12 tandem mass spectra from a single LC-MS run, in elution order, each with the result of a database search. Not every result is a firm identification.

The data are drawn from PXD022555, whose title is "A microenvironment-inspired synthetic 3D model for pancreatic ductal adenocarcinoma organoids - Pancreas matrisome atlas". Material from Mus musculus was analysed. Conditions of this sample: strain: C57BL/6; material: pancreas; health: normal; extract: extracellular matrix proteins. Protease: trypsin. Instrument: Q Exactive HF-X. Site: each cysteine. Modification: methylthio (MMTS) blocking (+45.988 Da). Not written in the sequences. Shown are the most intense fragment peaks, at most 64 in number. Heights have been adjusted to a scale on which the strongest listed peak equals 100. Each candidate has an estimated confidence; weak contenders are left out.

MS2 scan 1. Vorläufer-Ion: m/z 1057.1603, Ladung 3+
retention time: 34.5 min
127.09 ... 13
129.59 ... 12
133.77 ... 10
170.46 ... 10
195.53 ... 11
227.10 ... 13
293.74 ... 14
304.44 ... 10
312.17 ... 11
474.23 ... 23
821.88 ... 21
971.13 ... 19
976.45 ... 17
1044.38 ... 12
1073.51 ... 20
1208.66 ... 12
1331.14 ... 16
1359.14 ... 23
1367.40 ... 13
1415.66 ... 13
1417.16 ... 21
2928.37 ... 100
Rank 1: GGAGPP(ox)GP(ox)EGGKGPAGPPGPP(ox)GASGSPGLQGM(ox)P(ox)GER
P(correct): 0.15
Close rivals: GGAGPP(ox)GPEGGKGPAGPP(ox)GP(ox)PGASGSPGLQGM(ox)P(ox)GER (0.15); other (0.70)
The site of the modification is ambiguous.
Marked peaks (first sequence):
474.23: y4
821.88: y17++
976.45: y9
1073.51: y10
1359.14: y30++
1415.66: y31++

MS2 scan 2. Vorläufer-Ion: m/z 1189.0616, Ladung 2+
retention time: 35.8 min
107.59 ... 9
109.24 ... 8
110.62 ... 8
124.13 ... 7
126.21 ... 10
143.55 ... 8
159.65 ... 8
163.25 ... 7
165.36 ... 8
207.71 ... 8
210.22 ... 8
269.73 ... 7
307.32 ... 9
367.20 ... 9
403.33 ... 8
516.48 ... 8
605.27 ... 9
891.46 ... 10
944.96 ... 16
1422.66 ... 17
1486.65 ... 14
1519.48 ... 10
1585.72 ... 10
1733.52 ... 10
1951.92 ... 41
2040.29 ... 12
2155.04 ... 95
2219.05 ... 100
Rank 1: TGPP(ox)GPP(ox)GVVGPQGPTGETGPM(ox)GER
P(correct): 0.15
Close rivals: TGPP(ox)GPP(ox)GVVGPQGPTGETGP(ox)MGER (0.15); other (0.70)
The site of the modification is ambiguous.
Marked peaks (first sequence):
367.20: internal PP(ox)GV
605.27: y5
891.46: b10
1422.66: y15-CH4SO
1486.65: y15
1585.72: y16
1951.92: y20
2155.04: y23-CH4SO
2219.05: y23

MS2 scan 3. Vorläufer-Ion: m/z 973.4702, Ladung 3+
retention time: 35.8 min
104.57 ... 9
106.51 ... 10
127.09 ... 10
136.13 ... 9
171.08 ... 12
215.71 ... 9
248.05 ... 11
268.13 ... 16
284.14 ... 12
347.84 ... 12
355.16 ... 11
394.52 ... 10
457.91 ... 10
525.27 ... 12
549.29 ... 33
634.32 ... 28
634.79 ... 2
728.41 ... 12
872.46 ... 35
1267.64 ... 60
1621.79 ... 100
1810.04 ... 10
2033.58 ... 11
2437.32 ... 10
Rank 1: GP(ox)TGSAGTSGPP(ox)GLAGPP(ox)GSP(ox)GPQGSTGPQGIR
P(correct): 0.25
Close rivals: GPTGSAGTSGP(ox)P(ox)GLAGPP(ox)GSP(ox)GPQGSTGPQGIR (0.05); other (0.70)
The site of the modification is ambiguous.
Marked peaks (first sequence):
171.08: b2
268.13: internal GPP(ox)
355.16: internal SGPP(ox)
549.29: y11++
634.32: y13++
728.41: y7
872.46: y9
1267.64: y13
1621.79: y17

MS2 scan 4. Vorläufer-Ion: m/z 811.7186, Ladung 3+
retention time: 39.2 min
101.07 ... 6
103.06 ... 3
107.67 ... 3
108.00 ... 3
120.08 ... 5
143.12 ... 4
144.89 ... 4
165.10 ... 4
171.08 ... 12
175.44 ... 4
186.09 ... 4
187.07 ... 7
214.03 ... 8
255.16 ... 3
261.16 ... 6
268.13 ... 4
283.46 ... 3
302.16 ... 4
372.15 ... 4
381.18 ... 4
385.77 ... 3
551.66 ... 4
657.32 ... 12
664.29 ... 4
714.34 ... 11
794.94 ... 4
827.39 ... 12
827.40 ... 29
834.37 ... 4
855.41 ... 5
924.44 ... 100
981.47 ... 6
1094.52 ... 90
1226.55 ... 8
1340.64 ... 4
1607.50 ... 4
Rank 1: GEQGPP(ox)GPTGFQGLP(ox)GPP(ox)GPP(ox)GEGGK
P(correct): 0.35
Close rivals: other (0.65)
Marked peaks:
101.07: Q immonium
120.08: F immonium
171.08: internal P(ox)G
186.09: internal QG
187.07: b2
261.16: y3
268.13: internal GPP(ox)
372.15: b4
381.18: internal P(ox)GPP(ox)
657.32: y7
714.34: y8
827.39: y9
924.44: y10
981.47: y11
1094.52: y12
1226.55: b13

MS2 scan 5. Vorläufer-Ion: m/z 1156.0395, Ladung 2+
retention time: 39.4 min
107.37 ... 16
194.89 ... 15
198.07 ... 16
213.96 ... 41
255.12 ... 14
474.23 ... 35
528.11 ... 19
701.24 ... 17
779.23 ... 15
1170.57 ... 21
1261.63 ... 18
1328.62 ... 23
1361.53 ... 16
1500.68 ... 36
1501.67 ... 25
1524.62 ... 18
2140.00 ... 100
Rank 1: GNP(ox)GPTGTIGDTGPP(ox)GLQGMP(ox)GER
P(correct): 0.30
Close rivals: other (0.70)
Marked peaks:
474.23: y4
1170.57: y11
1328.62: y13
1500.68: y15
2140.00: y22

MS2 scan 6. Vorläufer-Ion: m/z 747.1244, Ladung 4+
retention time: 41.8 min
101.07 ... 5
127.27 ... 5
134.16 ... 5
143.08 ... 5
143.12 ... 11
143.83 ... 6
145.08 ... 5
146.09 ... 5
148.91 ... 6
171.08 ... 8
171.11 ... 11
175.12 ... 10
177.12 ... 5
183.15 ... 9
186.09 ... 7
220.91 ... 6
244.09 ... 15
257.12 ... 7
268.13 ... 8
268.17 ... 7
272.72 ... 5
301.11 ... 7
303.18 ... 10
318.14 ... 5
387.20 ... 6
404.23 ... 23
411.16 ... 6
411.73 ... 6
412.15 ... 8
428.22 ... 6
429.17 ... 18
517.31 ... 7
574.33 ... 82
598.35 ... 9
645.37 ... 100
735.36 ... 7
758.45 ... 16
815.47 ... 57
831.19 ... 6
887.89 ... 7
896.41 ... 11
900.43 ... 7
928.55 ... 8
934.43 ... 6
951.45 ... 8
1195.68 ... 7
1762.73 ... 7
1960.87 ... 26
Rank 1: GDAGQP(ox)GEKGPP(ox)GAQGPP(ox)GSP(ox)GPLGIAGLTGAR
P(correct): 0.25
Close rivals: other (0.75)
Marked peaks:
101.07: Q immonium
143.08: internal P(ox)G-CO
143.12: internal LG-CO
171.08: internal P(ox)G
171.11: internal LG
175.12: y1
186.09: internal GQ
244.09: b3
257.12: internal AGQ
268.13: internal GPP(ox)
268.17: internal GPL
301.11: b4
303.18: y3
387.20: y4-NH3
404.23: y4
411.16: b5-H2O
412.15: b5-NH3
428.22: internal P(ox)GEK
429.17: b5
517.31: y5
574.33: y6
598.35: y13++
645.37: y7
758.45: y8
815.47: y9
928.55: y10
1195.68: y13
1960.87: b22

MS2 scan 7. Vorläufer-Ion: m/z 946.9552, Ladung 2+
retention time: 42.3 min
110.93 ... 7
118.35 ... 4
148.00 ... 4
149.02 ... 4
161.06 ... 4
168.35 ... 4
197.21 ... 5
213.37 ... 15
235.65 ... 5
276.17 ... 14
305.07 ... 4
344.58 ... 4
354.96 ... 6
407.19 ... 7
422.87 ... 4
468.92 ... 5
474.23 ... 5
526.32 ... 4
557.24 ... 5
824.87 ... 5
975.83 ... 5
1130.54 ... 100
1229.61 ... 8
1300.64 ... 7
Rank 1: AN(deam)ASTFAVPSPVSNSADTR
P(correct): 0.60
Close rivals: other (0.40)
Marked peaks:
276.17: y2
407.19: internal ASTF
1130.54: y11
1229.61: y12
1300.64: y13

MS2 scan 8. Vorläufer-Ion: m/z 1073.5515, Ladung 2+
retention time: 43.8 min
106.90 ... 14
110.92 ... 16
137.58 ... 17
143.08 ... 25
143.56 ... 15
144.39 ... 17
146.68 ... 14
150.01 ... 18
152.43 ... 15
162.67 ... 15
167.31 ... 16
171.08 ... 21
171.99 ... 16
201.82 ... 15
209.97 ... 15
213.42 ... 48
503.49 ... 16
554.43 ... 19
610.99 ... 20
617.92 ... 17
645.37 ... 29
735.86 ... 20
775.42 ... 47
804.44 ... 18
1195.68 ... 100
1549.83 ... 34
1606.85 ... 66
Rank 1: GP(ox)P(ox)GAQGPP(ox)GSP(ox)GPLGIAGLTGAR
P(correct): 0.35
Close rivals: other (0.65)
Marked peaks:
143.08: a2
171.08: b2
645.37: y7
775.42: y17++
1195.68: y13
1549.83: y17
1606.85: y18

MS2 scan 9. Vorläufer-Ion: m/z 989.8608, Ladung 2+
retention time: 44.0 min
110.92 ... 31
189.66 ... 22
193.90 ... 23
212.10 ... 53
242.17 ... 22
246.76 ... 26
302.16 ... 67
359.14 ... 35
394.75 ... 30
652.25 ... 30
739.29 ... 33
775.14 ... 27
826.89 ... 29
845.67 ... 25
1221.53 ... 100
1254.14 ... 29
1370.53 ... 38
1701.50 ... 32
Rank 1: PNM(ox)CTCPSGQISPSCGSR
P(correct): 0.85
Close rivals: other (0.15)
Marked peaks:
212.10: b2
359.14: b3
652.25: y6
739.29: y7
1221.53: y12
1370.53: y13

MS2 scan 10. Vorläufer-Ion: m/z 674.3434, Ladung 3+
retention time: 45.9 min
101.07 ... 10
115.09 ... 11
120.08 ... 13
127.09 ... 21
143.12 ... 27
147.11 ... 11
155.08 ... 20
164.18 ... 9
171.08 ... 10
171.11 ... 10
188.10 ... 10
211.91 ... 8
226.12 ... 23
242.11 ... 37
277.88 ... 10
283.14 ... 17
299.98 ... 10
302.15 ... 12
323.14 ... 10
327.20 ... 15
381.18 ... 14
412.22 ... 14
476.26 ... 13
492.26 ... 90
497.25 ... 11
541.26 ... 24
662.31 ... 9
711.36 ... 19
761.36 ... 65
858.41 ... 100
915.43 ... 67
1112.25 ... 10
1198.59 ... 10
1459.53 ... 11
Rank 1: GLP(ox)GALGEIGPQGPPGDP(ox)GFR
P(correct): 0.30
Close rivals: GLP(ox)GALGEIGPQGPP(ox)GDPGFR (0.10); other (0.60)
The site of the modification is ambiguous.
Marked peaks (first sequence):
101.07: Q immonium
120.08: F immonium
127.09: internal GP-CO
143.12: a2
155.08: internal GP
171.08: internal P(ox)G
171.11: b2
226.12: internal PQ
283.14: internal GPQ
381.18: y7++
412.22: b5
492.26: y4
541.26: internal P(ox)GALGE
711.36: b8
761.36: y7
858.41: y8
915.43: y9

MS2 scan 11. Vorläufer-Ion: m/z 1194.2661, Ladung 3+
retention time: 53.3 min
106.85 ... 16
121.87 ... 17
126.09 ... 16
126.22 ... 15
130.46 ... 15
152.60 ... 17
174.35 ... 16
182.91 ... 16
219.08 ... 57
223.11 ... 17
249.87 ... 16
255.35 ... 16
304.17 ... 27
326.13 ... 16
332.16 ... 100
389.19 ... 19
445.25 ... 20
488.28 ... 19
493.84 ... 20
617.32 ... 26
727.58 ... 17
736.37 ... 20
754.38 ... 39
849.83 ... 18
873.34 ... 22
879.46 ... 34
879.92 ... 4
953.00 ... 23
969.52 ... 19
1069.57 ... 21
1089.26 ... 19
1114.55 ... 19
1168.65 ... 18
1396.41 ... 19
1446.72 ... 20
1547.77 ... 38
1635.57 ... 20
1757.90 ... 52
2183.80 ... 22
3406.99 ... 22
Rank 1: M(ox)ALLQYGSQNQQQVAFPLTYN(deam)VTTIHEALER
P(correct): 0.90
Marked peaks:
219.08: b2
304.17: a3
332.16: b3
445.25: b4
488.28: y4
617.32: y5
736.37: b6
754.38: y6
879.46: y15++
953.00: y16++
1069.57: y9
1168.65: y10
1446.72: y12
1547.77: y13
1757.90: y15

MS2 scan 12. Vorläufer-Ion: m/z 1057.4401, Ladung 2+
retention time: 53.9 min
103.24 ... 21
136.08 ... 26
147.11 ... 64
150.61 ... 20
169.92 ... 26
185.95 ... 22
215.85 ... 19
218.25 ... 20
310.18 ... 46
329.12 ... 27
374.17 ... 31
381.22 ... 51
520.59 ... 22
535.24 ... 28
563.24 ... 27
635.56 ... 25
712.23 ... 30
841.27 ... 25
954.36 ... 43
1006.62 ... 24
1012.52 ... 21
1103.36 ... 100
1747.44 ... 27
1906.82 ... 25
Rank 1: (fo)-GWGPHCEICPFEGTVAYK
P(correct): 0.90
Marked peaks:
136.08: Y immonium
147.11: y1
310.18: y2
329.12: b3
374.17: internal PFE
381.22: y3
535.24: a5
563.24: b5
712.23: b6
841.27: b7
954.36: b8
1103.36: b9